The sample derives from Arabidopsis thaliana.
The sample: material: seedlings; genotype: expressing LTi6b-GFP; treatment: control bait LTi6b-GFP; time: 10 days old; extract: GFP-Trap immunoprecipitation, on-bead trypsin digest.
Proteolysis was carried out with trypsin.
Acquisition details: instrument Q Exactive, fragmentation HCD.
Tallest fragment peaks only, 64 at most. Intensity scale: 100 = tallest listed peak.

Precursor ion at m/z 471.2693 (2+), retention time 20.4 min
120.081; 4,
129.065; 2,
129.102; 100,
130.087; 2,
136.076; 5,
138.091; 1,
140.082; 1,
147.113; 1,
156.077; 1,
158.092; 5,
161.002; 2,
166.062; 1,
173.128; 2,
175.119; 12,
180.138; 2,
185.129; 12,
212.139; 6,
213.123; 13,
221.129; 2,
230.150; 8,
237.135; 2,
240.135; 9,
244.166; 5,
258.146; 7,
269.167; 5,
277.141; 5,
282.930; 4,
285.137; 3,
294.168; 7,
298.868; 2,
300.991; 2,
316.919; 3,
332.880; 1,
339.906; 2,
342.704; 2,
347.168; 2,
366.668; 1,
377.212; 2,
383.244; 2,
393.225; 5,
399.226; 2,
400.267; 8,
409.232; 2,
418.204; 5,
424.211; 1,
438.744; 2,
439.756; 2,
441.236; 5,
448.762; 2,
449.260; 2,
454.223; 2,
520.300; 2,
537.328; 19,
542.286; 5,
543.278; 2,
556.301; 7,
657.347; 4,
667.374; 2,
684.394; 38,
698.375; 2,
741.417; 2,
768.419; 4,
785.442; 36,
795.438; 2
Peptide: [Carbamidomethyl]-VTFHRPK
Probability correct: 85%
PTMs: carbamidomethylation on the N-terminus; Intensity explained: 68%; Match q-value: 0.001; Neutral mass: 940.524 Da; Residues whose order the peaks leave open: none
Fragment assignments: {"y1+": 147.113, "y2+": 244.166, "y3+": 400.267, "y4+": 537.328, "y4++": 269.167, "y5+": 684.394, "y5++": 342.704, "y6+": 785.442, "y6++": 393.225, "b2+": 258.146, "b5+": 698.375, "y1-NH3+": 130.087, "y3-NH3+": 383.244, "y4-NH3+": 520.300, "y5-NH3+": 667.374, "y6-NH3+": 768.419, "b2-H2O+": 240.135, "a1+": 129.102, "a2+": 230.150, "FH internal": 285.137, "HR internal": 294.168, "FHR internal": 441.236, "TFHR internal": 542.286, "immonium F": 120.081}